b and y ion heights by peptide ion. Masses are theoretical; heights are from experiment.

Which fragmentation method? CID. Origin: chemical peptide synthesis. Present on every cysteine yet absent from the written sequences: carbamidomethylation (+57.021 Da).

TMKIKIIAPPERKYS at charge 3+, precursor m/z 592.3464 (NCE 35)
(181.10,2)(b3^2)  (199.11,12)(y3^2)  (233.10,34)(b2)  (269.11,23)(y2)  (277.16,20)(y4^2)
(358.23,18)(b6^2)  (361.19,26)(b3)  (390.21,82)(y6^2)  (397.21,15)(y3)  (414.77,31)(b7^2)
(438.73,1000)(y7^2)  (450.29,48)(b8^2)  (474.25,251)(y8^2)  (474.27,251)(b4)  (498.82,32)(b9^2)
(530.79,62)(y9^2)  (547.34,23)(b10^2)  (553.31,45)(y4)  (602.37,19)(b5)  (611.87,17)(b11^2)
(651.38,190)(y11^2)  (682.35,25)(y5)  (689.92,16)(b12^2)  (707.92,231)(y12^2)  (715.45,47)(b6)
(753.96,92)(b13^2)  (771.97,544)(y13^2)  (779.40,350)(y6)  (828.54,63)(b7)  (835.49,24)(b14^2)
(837.49,20)(y14^2)  (876.46,496)(y7)  (899.57,279)(b8)  (947.49,91)(y8)  (996.63,1)(b9)
(1060.58,27)(y9)  (1173.66,10)(y10)  (1222.72,6)(b11)

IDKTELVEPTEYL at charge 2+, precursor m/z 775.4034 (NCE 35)
(229.12,1)(b2)  (295.17,45)(y2)  (357.21,10)(b3)  (400.23,1)(b7^2)  (424.21,9)(y3)
(458.26,11)(b4)  (513.28,2)(b9^2)  (525.26,11)(y4)  (587.30,52)(b5)  (622.31,465)(y5)
(628.32,23)(b11^2)  (661.35,12)(y11^2)  (700.39,153)(b6)  (709.86,170)(b12^2)  (718.86,12)(y12^2)
(751.35,713)(y6)  (799.46,1000)(b7)  (850.42,57)(y7)  (928.50,457)(b8)  (963.50,55)(y8)
(1025.55,9)(b9)  (1092.55,15)(y9)  (1126.60,26)(b10)  (1193.59,20)(y10)  (1255.64,117)(b11)
(1321.69,9)(y11)  (1418.70,6)(b12)  (1436.72,3)(y12)

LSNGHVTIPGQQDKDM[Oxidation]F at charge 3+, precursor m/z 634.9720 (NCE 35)
(201.12,5)(b2)  (255.13,3)(b5^2)  (304.66,1)(b6^2)  (313.12,15)(y2)  (315.17,2)(b3)
(336.14,2)(y5^2)  (355.19,4)(b7^2)  (372.19,4)(b4)  (400.17,27)(y6^2)  (411.73,55)(b8^2)
(428.15,13)(y3)  (460.25,22)(b9^2)  (464.20,22)(y7^2)  (488.76,16)(b10^2)  (492.71,2)(y8^2)
(509.25,63)(b5)  (541.23,1000)(y9^2)  (552.79,105)(b11^2)  (556.24,43)(y4)  (597.78,64)(y10^2)
(608.32,229)(b6)  (616.82,62)(b12^2)  (648.30,10)(y11^2)  (671.27,105)(y5)  (674.34,15)(b13^2)
(697.83,12)(y12^2)  (709.36,45)(b7)  (738.38,17)(b14^2)  (766.36,24)(y13^2)  (794.87,17)(y14^2)
(795.90,72)(b15^2)  (799.33,127)(y6)  (822.45,604)(b8)  (851.90,90)(y15^2)  (869.41,809)(b16^2)
(895.41,48)(y16^2)  (919.50,4)(b9)  (927.39,8)(y7)  (976.52,31)(b10)  (984.41,38)(y8)
(1081.46,42)(y9)  (1104.58,19)(b11)  (1232.64,1)(b12)  (1295.59,1)(y11)  (1347.67,1)(b13)
(1475.76,1)(b14)

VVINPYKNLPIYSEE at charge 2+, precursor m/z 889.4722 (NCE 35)
(277.10,20)(y2)  (312.23,18)(b3)  (364.14,98)(y3)  (426.27,62)(b4)  (464.77,1)(b8^2)
(521.31,15)(b9^2)  (523.32,5)(b5)  (527.20,311)(y4)  (569.83,33)(b10^2)  (626.38,66)(b11^2)
(628.31,3)(y10^2)  (640.28,13)(y5)  (676.84,73)(y11^2)  (686.39,51)(b6)  (707.91,335)(b12^2)
(733.86,82)(y12^2)  (737.34,1000)(y6)  (751.42,187)(b13^2)  (790.40,128)(y13^2)  (814.48,46)(b7)
(815.95,77)(b14^2)  (839.94,5)(y14^2)  (850.42,39)(y7)  (928.53,43)(b8)  (964.46,35)(y8)
(1041.61,1000)(b9)  (1092.56,35)(y9)  (1138.66,21)(b10)  (1251.75,579)(b11)  (1255.62,18)(y10)
(1352.67,173)(y11)  (1414.81,296)(b12)  (1466.72,54)(y12)  (1501.84,70)(b13)  (1579.80,5)(y13)

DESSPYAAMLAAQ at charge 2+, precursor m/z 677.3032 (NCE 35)
(218.11,67)(y2)  (245.08,66)(b2)  (289.15,87)(y3)  (332.11,38)(b3)  (402.23,295)(y4)
(419.14,72)(b4)  (516.19,54)(b5)  (533.28,677)(y5)  (604.31,1000)(y6)  (750.29,328)(b7)
(821.33,607)(b8)  (838.41,84)(y8)  (935.47,303)(y9)  (952.37,302)(b9)  (1022.50,39)(y10)
(1065.46,154)(b10)  (1109.53,55)(y11)  (1136.49,152)(b11)  (1207.53,439)(b12)  (1238.57,5)(y12)

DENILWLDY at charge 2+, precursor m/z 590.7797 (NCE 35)
(182.08,381)(y1)  (245.08,38)(b2)  (297.11,326)(y2)  (359.12,30)(b3)  (410.19,614)(y3)
(472.20,1000)(b4)  (585.29,43)(b5)  (596.27,12)(y4)  (709.36,152)(y5)  (771.37,139)(b6)
(822.44,78)(y6)  (884.45,303)(b7)  (936.48,104)(y7)  (999.48,768)(b8)  (1065.53,3)(y8)

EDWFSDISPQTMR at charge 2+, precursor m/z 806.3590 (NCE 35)
(245.08,3)(b2)  (306.16,20)(y2)  (360.18,2)(y6^2)  (407.21,35)(y3)  (431.16,57)(b3)
(474.23,2)(y8^2)  (535.27,11)(y4)  (578.22,48)(b4)  (591.28,9)(y10^2)  (632.32,557)(y5)
(665.26,39)(b5)  (684.32,105)(y11^2)  (719.35,1000)(y6)  (741.84,4)(y12^2)  (780.28,63)(b6)
(832.43,157)(y7)  (893.37,375)(b7)  (947.46,155)(y8)  (980.40,229)(b8)  (1034.49,313)(y9)
(1077.45,4)(b9)  (1181.56,108)(y10)  (1205.51,23)(b10)  (1306.56,11)(b11)  (1367.64,5)(y11)
(1437.60,26)(b12)

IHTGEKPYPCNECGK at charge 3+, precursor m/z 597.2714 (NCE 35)
(182.59,1)(y3^2)  (204.13,3)(y2)  (205.11,4)(b4^2)  (247.11,1)(y4^2)  (251.15,266)(b2)
(269.63,1)(b5^2)  (304.13,1)(y5^2)  (352.20,26)(b3)  (364.16,32)(y3)  (382.21,1)(b7^2)
(384.14,2)(y6^2)  (409.22,1)(b4)  (432.67,74)(y7^2)  (463.74,26)(b8^2)  (493.21,5)(y4)
(512.27,6)(b9^2)  (514.20,4)(y8^2)  (538.26,7)(b5)  (562.73,49)(y9^2)  (607.25,8)(y5)
(626.78,44)(y10^2)  (649.30,12)(b11^2)  (666.36,6)(b6)  (691.30,4)(y11^2)  (713.82,16)(b12^2)
(719.81,254)(y12^2)  (763.41,7)(b7)  (767.28,10)(y6)  (770.33,1000)(y13^2)  (793.84,4)(b13^2)
(822.35,22)(b14^2)  (838.86,12)(y14^2)  (864.33,104)(y7)  (926.47,14)(b8)  (1023.53,1)(b9)
(1027.40,4)(y8)  (1124.45,35)(y9)  (1252.54,1)(y10)